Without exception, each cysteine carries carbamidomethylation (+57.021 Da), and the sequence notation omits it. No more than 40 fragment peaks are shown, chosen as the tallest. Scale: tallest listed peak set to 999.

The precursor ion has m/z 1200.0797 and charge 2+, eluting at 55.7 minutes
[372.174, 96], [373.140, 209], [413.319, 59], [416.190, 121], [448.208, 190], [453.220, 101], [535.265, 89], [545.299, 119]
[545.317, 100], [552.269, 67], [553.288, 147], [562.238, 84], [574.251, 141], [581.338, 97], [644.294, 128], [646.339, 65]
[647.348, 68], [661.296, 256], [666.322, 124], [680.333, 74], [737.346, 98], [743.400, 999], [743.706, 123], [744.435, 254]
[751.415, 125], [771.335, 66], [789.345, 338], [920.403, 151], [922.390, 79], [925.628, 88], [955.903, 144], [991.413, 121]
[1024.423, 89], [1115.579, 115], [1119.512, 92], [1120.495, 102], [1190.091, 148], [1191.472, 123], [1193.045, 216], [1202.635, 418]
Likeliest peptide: GSACVSVQMAQFYNIPTPTEAK
Match confidence: 90%
Modifications: only the fixed ones
Elemental formula: C104H163N27O34S2
Precursor error: +6.3 ppm
Intensity explained: 37%
Backbone bonds with an ion: 8 of 21
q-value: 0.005
Order taken from the database: G1-S6, A10-Q11, F12-I15, P18-K22
Peak annotations:
| m/z | ion |
|---|---|
| 545.299 | y5+ |
| 646.339 | y6+ |
| 743.400 | y7+ |
| 562.238 | b6+ |
| 661.296 | b7+ |
| 789.345 | b8+ |
| 920.403 | b9+ |
| 1119.512 | b11+ |
| 1115.579 | y10-H2O+ |
| 771.335 | b8-H2O+ |

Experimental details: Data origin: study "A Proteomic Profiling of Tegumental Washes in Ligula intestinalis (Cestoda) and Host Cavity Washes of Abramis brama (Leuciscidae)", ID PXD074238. Washes in PBS with protease inhibitors; SDS lysis, TCEP reduction, chloroacetamide alkylation, S-Trap trypsin digestion; nano-LC on Aurora C18 column, 70-min gradient; timsTOF Pro positive-mode DDA-PASEF. Experimental condition: extract: PBS wash with protease inhibitors. The digesting enzyme was trypsin. Acquired on timsTOF Pro.